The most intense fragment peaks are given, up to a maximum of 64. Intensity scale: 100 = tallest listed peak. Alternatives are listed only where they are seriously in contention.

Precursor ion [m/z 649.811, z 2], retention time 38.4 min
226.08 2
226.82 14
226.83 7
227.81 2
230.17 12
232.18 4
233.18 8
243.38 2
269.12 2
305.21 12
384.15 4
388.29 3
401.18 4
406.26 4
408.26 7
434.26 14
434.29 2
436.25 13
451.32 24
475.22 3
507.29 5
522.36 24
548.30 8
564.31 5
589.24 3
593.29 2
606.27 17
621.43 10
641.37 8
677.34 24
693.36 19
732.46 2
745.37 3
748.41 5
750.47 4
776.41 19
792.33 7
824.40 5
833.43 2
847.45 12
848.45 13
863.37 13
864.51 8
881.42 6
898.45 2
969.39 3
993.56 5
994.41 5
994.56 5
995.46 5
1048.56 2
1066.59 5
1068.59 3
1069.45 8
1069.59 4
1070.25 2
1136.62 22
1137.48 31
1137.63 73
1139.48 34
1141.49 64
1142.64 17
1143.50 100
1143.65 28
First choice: (tmtpro)-MAGQ(deam)MGNER
Estimated probability: 90%
Modifications: a TMTpro tag on the N-terminus and deamidation on Q4
Molecular formula: C45[13C]7H88N14[15N]2O18S2
Monoisotopic mass: 1297.6079 Da
Residues the ladder does not order: E8-R9
Peak labels: {"305.21": "whole tag", "401.18": "y3-NH3", "408.26": "a1", "436.25": "b1", "475.22": "y4", "507.29": "b2", "564.31": "b3", "589.24": "y5-NH3", "606.27": "y5", "693.36": "b4", "792.33": "y7", "824.40": "b5", "863.37": "y8", "881.42": "b6", "995.46": "b7"}

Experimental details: The protease used was trypsin. Note that the instrument was Orbitrap Fusion Lumos.